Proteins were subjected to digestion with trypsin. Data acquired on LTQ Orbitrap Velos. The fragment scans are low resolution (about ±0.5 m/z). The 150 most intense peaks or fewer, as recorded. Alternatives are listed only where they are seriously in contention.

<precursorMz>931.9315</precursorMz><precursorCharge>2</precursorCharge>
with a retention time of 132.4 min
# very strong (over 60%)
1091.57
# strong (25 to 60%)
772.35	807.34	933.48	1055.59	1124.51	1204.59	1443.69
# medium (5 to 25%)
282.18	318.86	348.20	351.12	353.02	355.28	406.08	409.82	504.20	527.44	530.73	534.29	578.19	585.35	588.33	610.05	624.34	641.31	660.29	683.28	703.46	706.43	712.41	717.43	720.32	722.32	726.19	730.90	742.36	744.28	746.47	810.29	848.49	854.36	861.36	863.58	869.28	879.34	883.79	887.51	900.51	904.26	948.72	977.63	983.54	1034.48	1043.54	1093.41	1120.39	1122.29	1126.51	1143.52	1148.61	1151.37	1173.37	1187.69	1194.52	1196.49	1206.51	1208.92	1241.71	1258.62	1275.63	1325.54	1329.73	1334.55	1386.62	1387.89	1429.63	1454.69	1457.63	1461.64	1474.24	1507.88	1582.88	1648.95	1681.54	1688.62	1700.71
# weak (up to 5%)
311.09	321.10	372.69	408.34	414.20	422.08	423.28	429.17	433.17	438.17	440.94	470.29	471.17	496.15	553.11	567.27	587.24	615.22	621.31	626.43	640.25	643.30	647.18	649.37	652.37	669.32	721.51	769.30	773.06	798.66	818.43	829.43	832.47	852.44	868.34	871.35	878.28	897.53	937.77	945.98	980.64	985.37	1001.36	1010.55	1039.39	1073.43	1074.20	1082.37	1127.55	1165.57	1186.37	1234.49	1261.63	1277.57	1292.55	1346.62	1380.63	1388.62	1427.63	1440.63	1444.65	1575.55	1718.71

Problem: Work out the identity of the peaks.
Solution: 406.08 -> y3 +AC[Carbamidomethyl]R, 534.29 -> y5 +GA, 720.32 -> y7 +GE, 807.34 -> y8 +S, 1034.48 -> y10 +NL, 1091.57 -> y11 +G, 1204.59 -> y12 +I, 1275.63 -> y13 +A, 1461.64 -> y14 +W, 588.33 -> b5, 772.35 -> b7 +AI, 829.43 -> b8 +G, 1143.52 -> b11 +NLS, 1329.73 -> b13 +GE, 1386.62 -> b14 +G, 1457.63 -> b15 +A, 1688.62 -> b17 +AC[Carbamidomethyl], 1258.62 -> y13-NH3, 1443.69 -> y14-H2O, 641.31 -> b6-H2O, 1126.51 -> b11-NH3, 1440.63 -> b15-NH3, 721.51 -> y7 M+1, 1127.55 -> b11-NH3 M+1

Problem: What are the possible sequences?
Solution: DQSAWAIGNLSGEGAAC[Carbamidomethyl]R 0.99

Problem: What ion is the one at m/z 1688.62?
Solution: m/z 1688.62 is assigned as b17, that is, the first 17 residues (DQSAWAIGNLSGEGAAC), charge 1+.

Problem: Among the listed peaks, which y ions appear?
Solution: y3, y5, y7, y8, y10, y11, y12, y13 and y14.

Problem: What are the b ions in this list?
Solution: b5, b7, b8, b11, b13, b14, b15 and b17.

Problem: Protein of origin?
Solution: Importin subunit alpha (CGC20_7155, A0A3S7X3A8), residues 188 to 205.